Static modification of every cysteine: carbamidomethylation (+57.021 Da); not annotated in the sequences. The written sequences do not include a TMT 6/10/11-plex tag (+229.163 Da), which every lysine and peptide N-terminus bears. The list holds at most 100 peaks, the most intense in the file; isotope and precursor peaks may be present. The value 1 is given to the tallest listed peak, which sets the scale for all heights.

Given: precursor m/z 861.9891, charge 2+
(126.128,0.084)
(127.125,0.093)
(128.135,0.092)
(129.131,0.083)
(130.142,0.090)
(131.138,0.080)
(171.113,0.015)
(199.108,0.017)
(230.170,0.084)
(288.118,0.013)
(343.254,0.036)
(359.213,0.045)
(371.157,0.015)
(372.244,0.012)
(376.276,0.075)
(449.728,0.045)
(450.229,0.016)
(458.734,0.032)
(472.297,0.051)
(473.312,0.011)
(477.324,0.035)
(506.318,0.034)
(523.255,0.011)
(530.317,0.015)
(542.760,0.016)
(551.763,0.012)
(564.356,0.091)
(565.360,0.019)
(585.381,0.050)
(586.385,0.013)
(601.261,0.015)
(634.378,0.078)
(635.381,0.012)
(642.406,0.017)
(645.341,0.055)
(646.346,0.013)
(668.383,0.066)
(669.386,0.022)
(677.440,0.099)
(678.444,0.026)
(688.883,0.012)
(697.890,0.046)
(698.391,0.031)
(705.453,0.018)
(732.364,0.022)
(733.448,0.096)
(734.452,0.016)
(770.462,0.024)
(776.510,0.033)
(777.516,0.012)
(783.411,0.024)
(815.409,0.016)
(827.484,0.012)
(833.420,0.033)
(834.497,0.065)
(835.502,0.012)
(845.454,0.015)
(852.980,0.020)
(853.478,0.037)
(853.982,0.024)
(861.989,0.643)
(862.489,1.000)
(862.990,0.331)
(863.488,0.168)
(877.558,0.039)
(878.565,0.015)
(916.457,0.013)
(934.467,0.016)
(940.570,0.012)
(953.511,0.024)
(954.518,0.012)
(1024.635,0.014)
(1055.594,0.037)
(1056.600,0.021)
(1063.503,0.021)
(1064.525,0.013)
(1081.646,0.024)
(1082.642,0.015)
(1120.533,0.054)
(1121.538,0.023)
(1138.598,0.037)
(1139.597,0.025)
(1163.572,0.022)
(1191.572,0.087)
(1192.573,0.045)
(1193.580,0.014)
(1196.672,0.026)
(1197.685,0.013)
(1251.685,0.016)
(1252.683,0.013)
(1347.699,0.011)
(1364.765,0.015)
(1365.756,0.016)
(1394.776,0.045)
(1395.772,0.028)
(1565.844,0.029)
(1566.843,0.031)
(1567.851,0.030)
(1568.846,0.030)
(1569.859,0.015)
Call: ELLGQGIDYEK
ID confidence: 99%
Theoretical neutral mass: 1721.9605 Da
Mass error: +1.8 ppm
Protein match: COMM domain containing 4 (Commd4, A0A8I5ZSV2)
Precursor neutral mass: 1721.964 Da
Order not shown by the fragments: Y9-E10
Peak identities: 126.128 reporter | 127.125 reporter | 128.135 reporter | 129.131 reporter | 130.142 reporter | 131.138 reporter | 230.170 intact tag | 359.213 b(1)+ | 376.276 y(1)+ | 472.297 b(2)+ | 585.381 b(3)+ | 586.385 b(3)+ isotope | 642.406 b(4)+ | 668.383 y(3)+ | 669.386 y(3)+ isotope | 770.462 b(5)+ | 783.411 y(4)+ | 827.484 b(6)+ | 852.980 parent-H2O++ | 853.478 parent-NH3++ | 853.982 parent-NH3++ isotope | 861.989 parent++ | 862.489 parent++ isotope | 862.990 parent++ 2nd isotope | 863.488 parent++ 3rd isotope | 940.570 b(7)+ | 953.511 y(6)+ | 954.518 y(6)+ isotope | 1055.594 b(8)+ | 1056.600 b(8)+ isotope | 1138.598 y(8)+ | 1139.597 y(8)+ isotope | 1251.685 y(9)+ | 1252.683 y(9)+ isotope | 1347.699 b(10)+ | 1364.765 y(10)+
Looks chimeric with: AASADSTTEGAPTDGFTVLSTK [z=3] - 372.244 b(2)+ | 477.324 y(2)+ | 530.317 b(4)+ | 564.356 y(3)+ | 645.341 b(5)+ | 677.440 y(4)+ | 776.510 y(5)+ | 833.420 b(7)+ | 877.558 y(6)+ | 934.467 b(8)+ | 1081.646 y(8)+ | 1120.533 b(10)+ | 1191.572 b(11)+ | 1196.672 y(9)+ | 1394.776 y(11)+

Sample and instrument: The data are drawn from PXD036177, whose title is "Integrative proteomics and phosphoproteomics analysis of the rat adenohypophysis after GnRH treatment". The biological material was derived from Rattus norvegicus. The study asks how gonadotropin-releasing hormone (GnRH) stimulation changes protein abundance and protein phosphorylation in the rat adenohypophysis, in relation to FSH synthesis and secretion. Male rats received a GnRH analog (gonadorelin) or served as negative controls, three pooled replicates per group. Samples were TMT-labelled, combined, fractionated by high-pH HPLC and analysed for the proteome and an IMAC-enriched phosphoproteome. Proteolysis was carried out with trypsin. Spectra from Q Exactive HF, fragmentation method HCD.